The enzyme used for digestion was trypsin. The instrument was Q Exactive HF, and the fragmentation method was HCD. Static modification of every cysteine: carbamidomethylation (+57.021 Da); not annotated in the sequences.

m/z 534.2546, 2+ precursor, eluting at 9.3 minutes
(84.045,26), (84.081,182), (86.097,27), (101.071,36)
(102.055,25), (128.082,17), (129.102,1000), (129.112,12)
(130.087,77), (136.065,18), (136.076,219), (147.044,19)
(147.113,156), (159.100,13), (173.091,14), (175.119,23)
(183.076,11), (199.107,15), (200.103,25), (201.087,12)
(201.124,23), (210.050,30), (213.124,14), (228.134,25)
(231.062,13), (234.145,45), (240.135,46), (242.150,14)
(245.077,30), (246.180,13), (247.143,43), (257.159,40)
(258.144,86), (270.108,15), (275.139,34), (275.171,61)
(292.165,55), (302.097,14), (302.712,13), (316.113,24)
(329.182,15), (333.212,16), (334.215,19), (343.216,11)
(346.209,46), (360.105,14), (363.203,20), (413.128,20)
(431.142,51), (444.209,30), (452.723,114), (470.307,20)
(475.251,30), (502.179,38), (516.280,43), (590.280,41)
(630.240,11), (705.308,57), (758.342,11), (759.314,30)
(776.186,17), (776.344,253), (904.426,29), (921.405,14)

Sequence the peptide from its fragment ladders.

Precursor: m/z 534.2546; charge: 2+; neutral mass: 1066.495 Da.

y series read C-terminus first; origin at water plus a proton (19.018):
y1 147.113: +128.095 = K
y2 275.171: +128.058 = Q
y3 346.209: +71.038 = A
y4 475.251: +129.042 = E
y5 590.280: +115.029 = D
y6 705.308: +115.028 = D
y7 776.344: +71.036 = A
Step from the last y ion to MH+: 291.16 = possibly K + Y

b series, reading in from the N-terminus, initial value a proton (1.007):
b2 292.165: +291.158 = possibly K + Y
b3 363.203: +71.038 = A
b? 921.405: +558.202 = residues left unassigned
Remainder from the last b ion to MH+ minus water: 128.09 = K

Together the steps give [gap 291.158]ADDEAQK, with each open stretch written as its mass.

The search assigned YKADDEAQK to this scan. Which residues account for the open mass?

The gap of 291.158 is YK, calculated 291.158.
Total: 1066.493 Da calculated, 1066.495 Da from the precursor.

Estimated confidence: 99%
What each peak is: [(84.045, "Imm-E-H2O"), (84.081, "Imm-K-NH3"), (101.071, "Imm-Q"), (102.055, "Imm-E"), (129.102, "y1-H2O"), (130.087, "y1-NH3"), (136.076, "Imm-Y"), (147.113, "y1"), (257.159, "y2-H2O"), (258.144, "y2-NH3"), (275.139, "b2-NH3"), (275.171, "y2"), (292.165, "b2"), (302.097, "int(ADD)"), (316.113, "int(DEA)"), (329.182, "y3-NH3"), (346.209, "y3"), (360.105, "int(DDE)"), (363.203, "b3"), (431.142, "int(ADDE)"), (444.209, "y8-NH3^2"), (452.723, "y8^2"), (475.251, "y4"), (590.280, "y5"), (705.308, "y6"), (759.314, "y7-NH3"), (776.344, "y7"), (921.405, "b8")]